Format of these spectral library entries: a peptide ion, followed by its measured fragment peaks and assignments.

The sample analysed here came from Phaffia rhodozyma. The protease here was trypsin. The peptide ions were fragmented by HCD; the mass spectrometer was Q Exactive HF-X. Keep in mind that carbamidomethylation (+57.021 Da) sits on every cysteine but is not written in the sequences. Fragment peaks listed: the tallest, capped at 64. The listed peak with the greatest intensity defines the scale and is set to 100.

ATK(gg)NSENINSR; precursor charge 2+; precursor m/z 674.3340
129.10  7
141.10  3
145.10  8 a(2)
173.09  7 b(2)
175.12  9 y(1)
243.14  6
262.15  15 y(2)
271.14  4
336.17  3
339.18  3
340.16  6
340.20  3
344.19  4 int TK(gg)
354.18  6
357.19  7 int K(gg)N
359.17  3 y(3)-NH3
371.20  5
376.19  39 y(3)
379.21  2
397.22  26 b(3)-H2O
415.23  23 b(3)
458.24  3 int TK(gg)N
489.28  15 y(4)
494.24  2
511.26  3 b(4)-H2O
522.75  3
529.27  4 b(4)
531.27  10
551.27  3
559.78  10
570.77  4
579.28  6 y(9)-H2O^2
579.78  12 y(9)-NH3^2
581.79  3
586.29  2 y(5)-NH3
588.29  32 y(9)^2
603.32  32 y(5)
608.31  2
608.80  5
617.31  12
621.80  3
626.29  2
630.30  6 y(10)-NH3^2
634.80  3
635.30  3
636.82  4
637.31  3
638.82  12 y(10)^2
643.81  6
645.82  4
656.82  7
657.31  3
665.33  15 p-H2O^2
732.36  26 y(6)
801.38  6 y(7)-H2O
802.37  3 y(7)-NH3
819.40  66 y(7)
915.43  5 y(8)-H2O
916.41  13 y(8)-NH3
933.44  100 y(8)
944.40  4
1030.45  3
1158.55  4 y(9)-NH3
1175.58  12 y(9)
Est. probability: 99%

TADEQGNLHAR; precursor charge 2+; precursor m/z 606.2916
110.07  18 imm H
115.09  17
127.09  12
129.10  31
143.08  17
144.83  11
145.10  81 a(2)
147.11  16
155.08  11 b(2)-H2O
171.08  11
173.09  64 b(2)
175.12  41 y(1)
187.07  13 int AD
200.45  12
204.13  32
216.77  34
217.08  15 int DE-CO
225.75  12
225.80  14
226.26  11
235.12  14
244.17  13
245.08  37 int DE
246.16  33 y(2)
256.90  11
257.41  12
258.11  11 int EQ
288.12  100 b(3)
288.13  11
295.53  13
307.14  16
319.16  40
342.79  12
381.22  24
383.22  37 y(3)
389.70  16 y(7)-NH3^2
401.27  13
435.73  12
453.73  35 y(8)-H2O^2
456.72  16
462.74  11 y(8)^2
477.80  11
496.30  20 y(4)
511.74  19 y(9)-NH3^2
520.25  29 y(9)^2
541.76  21
549.27  11
555.77  11 y(10)^2
569.29  17
579.27  12
597.29  21 p-H2O^2
597.78  11 p-NH3^2
610.34  13 y(5)
667.36  100 y(6)
712.54  13
778.39  13 y(7)-NH3
784.38  17
795.42  56 y(7)
811.42  11
841.41  21
904.95  14
924.46  38 y(8)
1039.49  64 y(9)
1178.31  11
Est. probability: 99%

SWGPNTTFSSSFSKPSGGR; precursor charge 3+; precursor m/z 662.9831
115.05  18
120.08  22 imm F
127.09  16
129.10  38
130.07  23
130.09  19
131.12  67
132.08  26
133.06  11
147.11  31
155.08  11
187.09  43
208.10  13
212.10  15
214.08  14
225.12  33
227.07  14
242.15  53
244.09  69
246.12  100 a(2)
246.18  25
274.12  52 b(2)
355.12  20
357.18  14
375.13  18
416.29  23
446.17  11
473.25  88 y(5)
545.33  14
546.82  14
548.77  17 y(11)^2
553.27  13
566.27  16
576.82  13
601.34  12 y(6)
619.31  18
622.31  30 y(12)^2
650.35  21
672.83  30 y(13)^2
682.39  32
685.87  25
686.38  25
688.37  19 y(7)
723.35  20 y(14)^2
723.85  24 y(14)^2 13C
751.40  14
751.90  25
780.38  15 y(15)^2
795.47  13
806.91  15
807.42  17
828.90  19 y(16)^2
848.91  17 y(17)-NH3^2
857.41  68 y(17)^2
872.93  19
873.44  32
928.95  19
1009.51  20 y(10)
1096.54  30 y(11)
1152.64  13
1243.60  19 y(12)
1299.71  14
1300.71  15
1371.75  13
Est. probability: 99%